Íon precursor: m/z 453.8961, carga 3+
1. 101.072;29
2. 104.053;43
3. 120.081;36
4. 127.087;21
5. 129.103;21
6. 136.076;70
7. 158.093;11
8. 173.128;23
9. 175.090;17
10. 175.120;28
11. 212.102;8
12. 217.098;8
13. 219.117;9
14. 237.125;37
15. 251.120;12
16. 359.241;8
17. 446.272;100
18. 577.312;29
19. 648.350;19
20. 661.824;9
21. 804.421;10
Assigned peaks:
  101.072 a2
  104.053 imm M
  136.076 imm Y
  158.093 y1-NH3
  175.120 y1
  212.102 b3-H2O
  359.241 y3
  446.272 y4
  577.312 y5
  648.350 y6
Top hit: GATYYGVAMSLAR
How sure: probable, 90%
Mods: none | Elemental formula: C60H94N16O18S | Bonds covered: 5 of 12 | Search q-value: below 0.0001 | From protein: L-lactate dehydrogenase (ldh, P13714) | Location: 230-242 | Taxon: Bacillus subtilis | Observed mass: 1358.666 Da

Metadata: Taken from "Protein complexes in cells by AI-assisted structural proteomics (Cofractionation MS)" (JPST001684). The origin of the sample is Bacillus subtilis subsp. subtilis str. 168. The protease here was trypsin. The instrument was Q Exactive.